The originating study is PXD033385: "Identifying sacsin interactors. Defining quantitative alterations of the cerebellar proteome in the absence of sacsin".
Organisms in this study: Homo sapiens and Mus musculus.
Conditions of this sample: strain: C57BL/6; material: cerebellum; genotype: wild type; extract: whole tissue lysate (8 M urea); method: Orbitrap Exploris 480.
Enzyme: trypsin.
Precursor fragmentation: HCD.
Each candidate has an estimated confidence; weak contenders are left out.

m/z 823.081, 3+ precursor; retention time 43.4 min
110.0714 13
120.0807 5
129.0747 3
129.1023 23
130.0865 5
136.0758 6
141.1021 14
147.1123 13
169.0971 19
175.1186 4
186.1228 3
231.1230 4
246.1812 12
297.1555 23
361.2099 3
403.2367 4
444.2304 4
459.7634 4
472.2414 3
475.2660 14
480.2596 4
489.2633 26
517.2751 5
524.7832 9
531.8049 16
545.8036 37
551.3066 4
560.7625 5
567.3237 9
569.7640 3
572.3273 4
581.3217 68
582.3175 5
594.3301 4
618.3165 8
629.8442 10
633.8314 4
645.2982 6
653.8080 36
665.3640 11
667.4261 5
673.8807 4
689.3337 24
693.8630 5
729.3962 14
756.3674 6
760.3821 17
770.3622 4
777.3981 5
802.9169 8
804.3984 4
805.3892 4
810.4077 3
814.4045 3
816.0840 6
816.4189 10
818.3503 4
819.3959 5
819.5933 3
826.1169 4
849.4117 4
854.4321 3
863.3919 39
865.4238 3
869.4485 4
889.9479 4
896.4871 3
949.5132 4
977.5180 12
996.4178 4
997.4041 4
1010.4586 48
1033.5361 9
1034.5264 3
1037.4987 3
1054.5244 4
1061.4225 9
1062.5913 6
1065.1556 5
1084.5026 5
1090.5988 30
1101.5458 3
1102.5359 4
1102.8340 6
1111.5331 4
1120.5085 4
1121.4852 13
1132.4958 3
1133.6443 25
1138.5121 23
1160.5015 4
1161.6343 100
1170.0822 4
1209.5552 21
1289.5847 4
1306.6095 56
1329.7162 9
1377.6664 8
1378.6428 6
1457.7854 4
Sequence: KHERPESLLAPAQFCAAEQDVK
Match confidence: 99%
Chemical formula: C107H171N31O34S; Intensity explained: 73%; Backbone bonds with an ion: 18 of 21; Protein match: Rho guanine nucleotide exchange factor 33 (Arhgef33, Q8BW86); Residues: 553-574; Protein's organism: Mus musculus
Fragment annotation: 110.0714 immonium H, 120.0807 immonium F, 129.1023 y_1-H2O+, 130.0865 y_1-NH3+, 141.1021 AP-CO internal, 147.1123 y_1+, 169.0971 AP internal, 246.1812 y_2+, 297.1555 PAQ internal, 361.2099 y_3+, 472.2414 y_4-NH3+, 480.2596 b_8-H2O++, 489.2633 y_4+, 545.8036 b_9++, 551.3066 b_4+, 560.7625 y_10-H2O++, 569.7640 y_10++, 581.3217 b_10++, 618.3165 y_5+, 629.8442 b_11++, 645.2982 y_12-NH3++, 653.8080 y_12++, 665.3640 b_12++, 729.3962 b_13++, 760.3821 y_7+, 777.3981 b_6+, 854.4321 b_15++, 863.3919 y_8+, 889.9479 b_16++, 977.5180 b_8+, 1010.4586 y_9+, 1090.5988 b_9+, 1101.5458 y_20++, 1102.5359 b_20-H2O++, 1111.5331 b_20++, 1120.5085 y_10-H2O+, 1121.4852 y_10-NH3+, 1133.6443 a_10+, 1138.5121 y_10+, 1161.6343 b_10+, 1170.0822 y_21++, 1209.5552 y_11+, 1289.5847 y_12-NH3+, 1306.6095 y_12+, 1329.7162 b_12+, 1457.7854 b_13+